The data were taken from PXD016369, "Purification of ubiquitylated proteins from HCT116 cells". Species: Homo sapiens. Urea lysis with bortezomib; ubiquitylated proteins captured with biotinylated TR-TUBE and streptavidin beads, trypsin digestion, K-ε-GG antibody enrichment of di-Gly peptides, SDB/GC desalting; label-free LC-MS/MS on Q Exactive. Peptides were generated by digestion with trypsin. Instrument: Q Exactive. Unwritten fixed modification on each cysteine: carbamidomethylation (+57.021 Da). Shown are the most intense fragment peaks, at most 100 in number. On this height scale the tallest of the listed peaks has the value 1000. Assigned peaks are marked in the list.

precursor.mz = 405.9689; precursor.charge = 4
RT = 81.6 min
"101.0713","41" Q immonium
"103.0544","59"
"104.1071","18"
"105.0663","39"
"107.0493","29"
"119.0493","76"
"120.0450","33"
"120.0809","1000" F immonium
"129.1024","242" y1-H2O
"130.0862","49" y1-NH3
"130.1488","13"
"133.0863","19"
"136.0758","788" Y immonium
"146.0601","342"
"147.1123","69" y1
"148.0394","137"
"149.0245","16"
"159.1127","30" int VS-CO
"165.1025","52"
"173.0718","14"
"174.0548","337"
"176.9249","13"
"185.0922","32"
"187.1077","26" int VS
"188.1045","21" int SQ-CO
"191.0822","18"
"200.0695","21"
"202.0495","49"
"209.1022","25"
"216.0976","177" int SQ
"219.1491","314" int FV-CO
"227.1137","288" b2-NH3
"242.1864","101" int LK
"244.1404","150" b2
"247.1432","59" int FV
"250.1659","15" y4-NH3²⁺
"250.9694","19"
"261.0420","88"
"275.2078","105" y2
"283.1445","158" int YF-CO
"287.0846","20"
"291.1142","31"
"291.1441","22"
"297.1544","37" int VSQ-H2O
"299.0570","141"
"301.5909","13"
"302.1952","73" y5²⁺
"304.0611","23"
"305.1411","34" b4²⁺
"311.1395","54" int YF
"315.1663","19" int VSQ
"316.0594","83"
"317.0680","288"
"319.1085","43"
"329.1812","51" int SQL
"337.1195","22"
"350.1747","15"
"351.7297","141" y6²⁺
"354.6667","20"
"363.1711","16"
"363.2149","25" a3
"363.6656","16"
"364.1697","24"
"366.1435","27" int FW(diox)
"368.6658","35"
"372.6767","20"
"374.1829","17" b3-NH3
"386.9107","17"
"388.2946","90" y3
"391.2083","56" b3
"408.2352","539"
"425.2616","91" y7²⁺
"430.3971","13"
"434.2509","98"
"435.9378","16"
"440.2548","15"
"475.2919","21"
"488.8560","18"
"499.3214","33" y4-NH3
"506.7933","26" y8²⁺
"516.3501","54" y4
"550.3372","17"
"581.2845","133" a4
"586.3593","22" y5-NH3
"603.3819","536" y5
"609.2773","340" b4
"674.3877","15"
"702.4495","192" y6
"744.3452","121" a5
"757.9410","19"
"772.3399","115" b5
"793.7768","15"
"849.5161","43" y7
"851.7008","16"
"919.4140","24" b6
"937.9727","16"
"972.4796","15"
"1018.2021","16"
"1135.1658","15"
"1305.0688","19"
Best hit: SRFW(diox)YFVSQLKK
Estimated probability: 0.90
Other candidates: none in contention
PTMs: dioxidation on W4; Precursor error: +0.3 ppm; Bonds covered: 10 of 11; Protein match: Large ribosomal subunit protein eL20 (RPL18A, Q02543); Position in protein: 42-53; Order not fixed by the main ion series: S1-R2